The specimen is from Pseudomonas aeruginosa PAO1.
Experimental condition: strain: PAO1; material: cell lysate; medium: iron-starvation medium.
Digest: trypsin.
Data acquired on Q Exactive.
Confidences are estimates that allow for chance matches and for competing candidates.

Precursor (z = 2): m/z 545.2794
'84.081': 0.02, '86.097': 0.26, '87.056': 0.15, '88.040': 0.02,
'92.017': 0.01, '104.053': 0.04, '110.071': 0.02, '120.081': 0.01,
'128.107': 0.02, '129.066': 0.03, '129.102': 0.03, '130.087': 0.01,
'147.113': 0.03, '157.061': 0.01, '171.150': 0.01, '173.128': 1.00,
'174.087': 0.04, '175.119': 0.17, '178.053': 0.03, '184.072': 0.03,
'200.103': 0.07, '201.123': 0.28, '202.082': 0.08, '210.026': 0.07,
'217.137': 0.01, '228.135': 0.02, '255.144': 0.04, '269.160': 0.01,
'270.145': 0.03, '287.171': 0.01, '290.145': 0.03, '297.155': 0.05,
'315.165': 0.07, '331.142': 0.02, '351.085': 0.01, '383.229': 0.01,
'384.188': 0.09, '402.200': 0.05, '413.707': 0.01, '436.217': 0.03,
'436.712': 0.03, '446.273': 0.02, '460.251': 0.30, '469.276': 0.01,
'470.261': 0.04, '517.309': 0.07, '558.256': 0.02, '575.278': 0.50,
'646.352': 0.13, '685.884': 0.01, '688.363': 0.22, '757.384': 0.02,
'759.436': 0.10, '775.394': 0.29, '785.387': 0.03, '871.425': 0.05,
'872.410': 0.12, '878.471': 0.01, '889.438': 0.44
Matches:
- SLNSIDGLDR (prob. 50%)
- SLNSIDGIDR (prob. 50%)
Leucine and isoleucine cannot be told apart here.
Observed mass: 1088.544 Da
Marked peaks (top candidate):
m/z 86.10: imm L/I
m/z 87.06: imm N
m/z 88.04: imm D
m/z 173.13: a2
m/z 174.09: internal-NS-CO
m/z 175.12: y1
m/z 184.07: internal-NS-H2O
m/z 201.12: b2
m/z 202.08: internal-NS
m/z 228.14: internal-LN
m/z 287.17: a3
m/z 290.15: y2
m/z 297.16: b3-H2O
m/z 315.17: b3
m/z 384.19: b4-H2O
m/z 402.20: b4
m/z 436.22: y8-H2O++
m/z 436.71: y8-NH3++
m/z 460.25: y4
m/z 558.26: y5-NH3
m/z 575.28: y5
m/z 688.36: y6
m/z 757.38: y7-H2O
m/z 775.39: y7
m/z 871.43: y8-H2O
m/z 872.41: y8-NH3
m/z 889.44: y8